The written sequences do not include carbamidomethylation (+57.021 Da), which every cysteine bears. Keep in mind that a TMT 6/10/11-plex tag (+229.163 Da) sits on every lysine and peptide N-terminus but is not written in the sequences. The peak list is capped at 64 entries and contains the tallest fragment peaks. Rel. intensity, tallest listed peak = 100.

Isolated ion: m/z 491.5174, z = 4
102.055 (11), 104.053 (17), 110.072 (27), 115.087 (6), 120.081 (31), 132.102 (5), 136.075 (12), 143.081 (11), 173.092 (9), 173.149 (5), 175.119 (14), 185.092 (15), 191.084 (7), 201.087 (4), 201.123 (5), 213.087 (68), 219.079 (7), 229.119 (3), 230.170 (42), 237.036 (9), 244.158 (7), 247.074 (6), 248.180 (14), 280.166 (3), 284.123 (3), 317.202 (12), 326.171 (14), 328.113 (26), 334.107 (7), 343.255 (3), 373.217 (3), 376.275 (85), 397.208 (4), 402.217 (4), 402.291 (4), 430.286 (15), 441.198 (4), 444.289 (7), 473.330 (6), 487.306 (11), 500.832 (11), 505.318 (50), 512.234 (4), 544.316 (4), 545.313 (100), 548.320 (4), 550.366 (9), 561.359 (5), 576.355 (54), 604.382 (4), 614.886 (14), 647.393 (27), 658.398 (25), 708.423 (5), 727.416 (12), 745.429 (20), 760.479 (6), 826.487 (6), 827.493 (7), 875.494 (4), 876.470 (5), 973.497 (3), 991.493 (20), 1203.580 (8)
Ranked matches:
1. SLDLSMDPDLAAEK 99%
Elemental formula: C79[13C]8H145N17[15N]2O29S
Mass error: +1.0 ppm
Share of listed intensity explained: 76%
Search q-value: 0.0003
Measured neutral mass: 1962.040 Da
Residues the ladder does not order: P8-D9
Annotated peaks: imm E (102.055), imm M (104.053), int. AA-CO (115.087), int. AA (143.081), int. AE-CO (173.092), int. DP-CO (185.092), int. SM-CO (191.084), int. AE (201.087), int. LS (201.123), int. DP (213.087), int. SM (219.079), int. LD (229.119), intact tag (230.170), y2-H2O 2+ (244.158), int. MD (247.074), y3-NH3 2+ (280.166), b1 (317.202), int. PDL (326.171), int. DPD (328.113), int. SMD (334.107), y1 (376.275), int. PDLA (397.208), a2 (402.291), b2 (430.286), int. DPDL (441.198), y2-H2O (487.306), y2 (505.318), b3 (545.313), y3 (576.355), y4 (647.393), b4 (658.398), b5-H2O (727.416), b5 (745.429), y5 (760.479), b6 (876.470), b7 (991.493), b9 (1203.580)

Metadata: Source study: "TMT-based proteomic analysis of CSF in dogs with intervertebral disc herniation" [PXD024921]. The sample derives from Canis lupus familiaris. Sample conditions: material: cerebrospinal fluid; multiplexed groups: intervertebral disc herniation and healthy control, with pooled internal standard. Proteins were cut into peptides with trypsin. The experiment used Q Exactive Plus as its mass spectrometer.